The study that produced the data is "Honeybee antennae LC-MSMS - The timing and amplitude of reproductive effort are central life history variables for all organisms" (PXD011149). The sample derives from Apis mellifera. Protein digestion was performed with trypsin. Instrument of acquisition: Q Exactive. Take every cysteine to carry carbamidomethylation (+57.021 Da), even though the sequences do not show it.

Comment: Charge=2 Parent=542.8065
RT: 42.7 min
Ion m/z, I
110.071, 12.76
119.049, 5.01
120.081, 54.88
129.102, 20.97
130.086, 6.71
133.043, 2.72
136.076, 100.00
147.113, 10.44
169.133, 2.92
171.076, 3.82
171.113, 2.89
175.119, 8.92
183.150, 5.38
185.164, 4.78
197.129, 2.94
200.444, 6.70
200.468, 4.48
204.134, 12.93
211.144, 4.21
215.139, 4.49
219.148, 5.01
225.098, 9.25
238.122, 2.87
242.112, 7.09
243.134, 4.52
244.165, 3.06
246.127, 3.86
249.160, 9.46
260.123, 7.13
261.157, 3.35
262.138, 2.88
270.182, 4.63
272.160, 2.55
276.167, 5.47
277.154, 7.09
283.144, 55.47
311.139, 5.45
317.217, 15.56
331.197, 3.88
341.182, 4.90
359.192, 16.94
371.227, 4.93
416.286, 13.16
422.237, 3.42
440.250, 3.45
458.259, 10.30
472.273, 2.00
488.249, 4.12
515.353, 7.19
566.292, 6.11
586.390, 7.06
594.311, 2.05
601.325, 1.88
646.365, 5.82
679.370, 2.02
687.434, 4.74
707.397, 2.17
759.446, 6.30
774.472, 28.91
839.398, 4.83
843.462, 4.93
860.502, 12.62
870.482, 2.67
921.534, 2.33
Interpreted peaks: {"imm F": 120.08, "y1-H2O": 129.10, "y1-NH3": 130.09, "imm Y": 136.08, "y1": 147.11, "int(AV)": 171.11, "y2": 204.13, "int(STA-H2O)": 242.11, "int(STA)": 260.12, "int(AVV)": 270.18, "int(TAV)": 272.16, "a2": 283.14, "b2": 311.14, "y3": 317.22, "int(STAV)": 359.19, "int(TAVV)": 371.23, "y4": 416.29, "y5": 515.35, "y6": 586.39, "y7": 687.43, "y8": 774.47, "y9": 921.53}
Leading candidate: YFSTAVVLGK (prob. 99%)
Mods: none; Precursor mass error: +1.8 ppm; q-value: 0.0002; From protein: Malate dehydrogenase (408950, A0A7M7R6T1); Protein positions: 289-298; Species: Apis mellifera; Residues whose order the peaks leave open: none